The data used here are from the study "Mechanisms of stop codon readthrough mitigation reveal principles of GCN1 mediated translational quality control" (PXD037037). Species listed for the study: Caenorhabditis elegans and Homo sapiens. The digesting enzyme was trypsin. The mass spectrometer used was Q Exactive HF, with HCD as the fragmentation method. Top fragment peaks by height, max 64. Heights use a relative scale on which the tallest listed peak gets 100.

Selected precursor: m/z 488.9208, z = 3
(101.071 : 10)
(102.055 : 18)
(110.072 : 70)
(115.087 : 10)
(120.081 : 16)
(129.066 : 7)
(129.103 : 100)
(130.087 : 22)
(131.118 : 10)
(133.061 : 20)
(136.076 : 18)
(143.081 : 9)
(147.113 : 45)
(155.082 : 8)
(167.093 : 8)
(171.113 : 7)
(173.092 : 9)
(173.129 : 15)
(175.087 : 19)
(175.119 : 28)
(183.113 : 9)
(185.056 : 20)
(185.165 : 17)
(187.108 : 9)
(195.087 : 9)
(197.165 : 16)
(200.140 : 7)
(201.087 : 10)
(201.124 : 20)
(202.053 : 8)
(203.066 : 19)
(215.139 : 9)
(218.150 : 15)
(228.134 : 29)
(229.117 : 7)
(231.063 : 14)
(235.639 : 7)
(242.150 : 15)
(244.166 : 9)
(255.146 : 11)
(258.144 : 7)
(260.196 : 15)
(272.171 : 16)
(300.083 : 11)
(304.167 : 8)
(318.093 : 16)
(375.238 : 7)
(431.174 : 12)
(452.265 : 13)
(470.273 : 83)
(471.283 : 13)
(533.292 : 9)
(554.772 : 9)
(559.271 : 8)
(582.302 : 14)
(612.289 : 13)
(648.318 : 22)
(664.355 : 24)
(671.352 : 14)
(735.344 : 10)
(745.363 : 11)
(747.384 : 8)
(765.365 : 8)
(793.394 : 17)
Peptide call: KIDSDIEGHPTPR (very high, 99%)
Modifications: none; Monoisotopic mass: 1463.7369 Da; Share of listed intensity explained: 34%; Bond coverage: 9 of 12; Source protein: transketolase (tkt-1, O17759); Residues: 98-110; Organism: Caenorhabditis elegans; Residues the ladder does not order: K1-I2, S4-D5, P10-T11
Assignments: 470.273 y4 | 110.072 immonium H | 175.119 y1 | 664.355 y6 | 102.055 immonium E | 793.394 y7 | 318.093 DSD internal | 272.171 y2 | 452.265 y4-H2O | 612.289 y11^2 | 431.174 IDSD internal | 255.146 y2-NH3 | 300.083 DSD-H2O internal | 554.772 y10^2 | 559.271 b5 | 304.167 y5^2 | 235.639 y4^2